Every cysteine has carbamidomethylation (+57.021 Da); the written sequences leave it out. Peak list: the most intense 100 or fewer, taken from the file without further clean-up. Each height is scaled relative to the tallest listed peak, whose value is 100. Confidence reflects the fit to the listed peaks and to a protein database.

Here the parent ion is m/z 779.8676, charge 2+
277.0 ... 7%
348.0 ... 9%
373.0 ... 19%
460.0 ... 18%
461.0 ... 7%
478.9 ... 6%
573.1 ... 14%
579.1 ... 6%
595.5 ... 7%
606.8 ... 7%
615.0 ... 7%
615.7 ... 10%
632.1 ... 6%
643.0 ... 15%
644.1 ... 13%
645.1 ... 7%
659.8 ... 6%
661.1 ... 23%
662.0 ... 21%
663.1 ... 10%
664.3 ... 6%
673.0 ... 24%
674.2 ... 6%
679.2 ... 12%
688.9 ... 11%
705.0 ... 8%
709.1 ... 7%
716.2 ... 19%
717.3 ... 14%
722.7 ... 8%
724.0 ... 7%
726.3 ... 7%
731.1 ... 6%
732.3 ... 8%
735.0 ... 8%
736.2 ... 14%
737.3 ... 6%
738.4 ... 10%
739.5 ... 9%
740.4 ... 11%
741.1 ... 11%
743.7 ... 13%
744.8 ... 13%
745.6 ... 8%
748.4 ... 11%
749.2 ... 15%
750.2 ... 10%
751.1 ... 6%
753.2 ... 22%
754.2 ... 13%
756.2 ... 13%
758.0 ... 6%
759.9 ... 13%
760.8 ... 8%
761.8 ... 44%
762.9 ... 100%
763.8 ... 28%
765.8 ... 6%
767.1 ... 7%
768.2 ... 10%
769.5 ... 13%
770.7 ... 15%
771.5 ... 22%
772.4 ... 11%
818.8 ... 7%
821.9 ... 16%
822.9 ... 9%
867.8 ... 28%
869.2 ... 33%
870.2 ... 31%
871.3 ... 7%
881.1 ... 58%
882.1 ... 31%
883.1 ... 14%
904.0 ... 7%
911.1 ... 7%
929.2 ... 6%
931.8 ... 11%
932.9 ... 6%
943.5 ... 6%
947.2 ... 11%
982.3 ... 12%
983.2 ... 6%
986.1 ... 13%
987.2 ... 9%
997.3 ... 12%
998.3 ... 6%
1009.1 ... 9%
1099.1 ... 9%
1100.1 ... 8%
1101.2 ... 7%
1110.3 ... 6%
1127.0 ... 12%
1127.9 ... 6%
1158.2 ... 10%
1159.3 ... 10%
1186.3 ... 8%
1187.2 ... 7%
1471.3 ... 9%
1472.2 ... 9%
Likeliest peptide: DVDAGDGPTSALSPEK (confidence 0.90)
Modified residues: none | Elemental formula: C64H103N17O28 | Calculated mass: 1557.7158 Da | Precursor error: +3.1 ppm | Explained intensity: 9% | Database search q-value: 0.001 | Residues the ladder does not order: D1-G7, P8-T9, S10-L12, P14-K16
Peak annotations: {"373.0": "y3+", "460.0": "y4+", "461.0": "y4+ iso1", "573.1": "b6+ or y5+", "709.1": "b8-H2O+", "731.1": "y7+", "770.7": "p-H2O++", "929.2": "y9+", "986.1": "b11+ or y10+", "1186.3": "b13+", "1187.2": "b13+ iso1"}

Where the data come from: The digest was prepared with trypsin. The experiment used CID for fragmentation. Expect fragment mass errors of up to 0.5 m/z.